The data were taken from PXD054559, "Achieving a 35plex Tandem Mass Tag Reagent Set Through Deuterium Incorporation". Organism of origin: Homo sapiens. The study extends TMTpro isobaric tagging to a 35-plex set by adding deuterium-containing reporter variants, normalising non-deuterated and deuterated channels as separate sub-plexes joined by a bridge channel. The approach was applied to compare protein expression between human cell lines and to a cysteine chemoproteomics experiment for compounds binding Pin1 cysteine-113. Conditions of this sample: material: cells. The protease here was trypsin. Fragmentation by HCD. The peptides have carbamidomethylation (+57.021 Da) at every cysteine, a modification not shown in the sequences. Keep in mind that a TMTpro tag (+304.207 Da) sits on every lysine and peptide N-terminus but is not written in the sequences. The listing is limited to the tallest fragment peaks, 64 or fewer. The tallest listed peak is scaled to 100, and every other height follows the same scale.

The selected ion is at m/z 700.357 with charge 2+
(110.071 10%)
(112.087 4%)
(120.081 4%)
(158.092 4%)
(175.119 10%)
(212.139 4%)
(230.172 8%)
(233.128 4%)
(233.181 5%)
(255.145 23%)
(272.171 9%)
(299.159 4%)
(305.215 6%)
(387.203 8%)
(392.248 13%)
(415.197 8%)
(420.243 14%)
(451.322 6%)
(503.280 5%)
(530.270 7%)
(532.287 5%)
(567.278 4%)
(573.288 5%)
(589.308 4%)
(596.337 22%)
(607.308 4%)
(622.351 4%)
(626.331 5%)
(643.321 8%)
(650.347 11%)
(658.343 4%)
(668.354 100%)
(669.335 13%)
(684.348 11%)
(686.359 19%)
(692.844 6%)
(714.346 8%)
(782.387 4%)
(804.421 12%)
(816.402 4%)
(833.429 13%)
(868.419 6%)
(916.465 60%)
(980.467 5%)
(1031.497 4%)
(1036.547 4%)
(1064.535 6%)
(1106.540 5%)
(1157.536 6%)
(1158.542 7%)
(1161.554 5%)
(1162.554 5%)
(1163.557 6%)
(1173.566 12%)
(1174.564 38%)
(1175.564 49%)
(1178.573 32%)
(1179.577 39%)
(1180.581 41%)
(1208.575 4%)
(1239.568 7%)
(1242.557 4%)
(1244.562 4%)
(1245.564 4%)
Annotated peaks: 175.119 -> y1+ +R; 272.171 -> y2+ +P; 532.287 -> y4+ +PY; 589.308 -> y5+ +G; 686.359 -> y6+ +P; 833.429 -> y7+ +F; 980.467 -> y8+ +M[Oxidation]; 420.243 -> b1+ +D; 567.278 -> b2+ +M[Oxidation]; 714.346 -> b3+ +F; 868.419 -> b5+ +PG; 158.092 -> y1-NH3+; 255.145 -> y2-NH3+; 669.335 -> y6-NH3+; 816.402 -> y7-NH3+; 916.465 -> y8-CH4SO+; 503.280 -> b2-CH4SO+; 650.347 -> b3-CH4SO+; 804.421 -> b5-CH4SO+; 1064.535 -> b7-CH4SO+; 392.248 -> a1+; 668.354 -> prec-CH4SO++; 415.197 -> internal PGPY; 112.087 -> immonium R-NH3; 120.081 -> immonium F; 305.215 -> tag ion
Peptide: DM[Oxidation]FPGPYPR
Probability: 0.99
Alternative assignments: -
Modified residues: oxidation on M2
Matched intensity: 48%
Bonds covered: 7 of 8
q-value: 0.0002
Protein: NADH dehydrogenase [ubiquinone] 1 beta subcomplex subunit 8, mitochondrial (NDUFB8, O95169)
Protein positions: 35-43
Measured neutral mass: 1398.699 Da
Order taken from the database: P6-Y7